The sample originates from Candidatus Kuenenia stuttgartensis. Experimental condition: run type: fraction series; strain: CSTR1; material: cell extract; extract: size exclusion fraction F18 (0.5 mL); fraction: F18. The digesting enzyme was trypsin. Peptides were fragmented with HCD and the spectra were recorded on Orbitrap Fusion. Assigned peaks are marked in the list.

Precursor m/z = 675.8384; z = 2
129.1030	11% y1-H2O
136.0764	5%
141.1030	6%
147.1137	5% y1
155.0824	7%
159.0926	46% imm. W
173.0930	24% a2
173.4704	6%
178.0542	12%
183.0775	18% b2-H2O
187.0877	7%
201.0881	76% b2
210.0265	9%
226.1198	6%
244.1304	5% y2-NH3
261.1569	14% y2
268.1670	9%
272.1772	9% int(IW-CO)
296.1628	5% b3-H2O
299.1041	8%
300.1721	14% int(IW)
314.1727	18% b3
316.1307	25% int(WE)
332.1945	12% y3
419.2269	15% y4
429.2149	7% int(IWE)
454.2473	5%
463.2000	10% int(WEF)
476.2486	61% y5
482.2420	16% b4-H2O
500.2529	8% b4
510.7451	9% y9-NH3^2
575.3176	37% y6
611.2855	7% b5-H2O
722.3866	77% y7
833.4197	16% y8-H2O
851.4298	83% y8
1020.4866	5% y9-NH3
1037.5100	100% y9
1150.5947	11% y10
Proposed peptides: {"EAIWEFVGSANK": "high"}
Calculated monoisotopic mass: 1349.6616 Da
Mass error: +0.5 ppm
Share of listed intensity explained: 90%
Protein: Methionine--tRNA ligase (metG, Q1PYG9)
Measured neutral mass: 1349.662 Da
Cleavage: one end was not made by the enzyme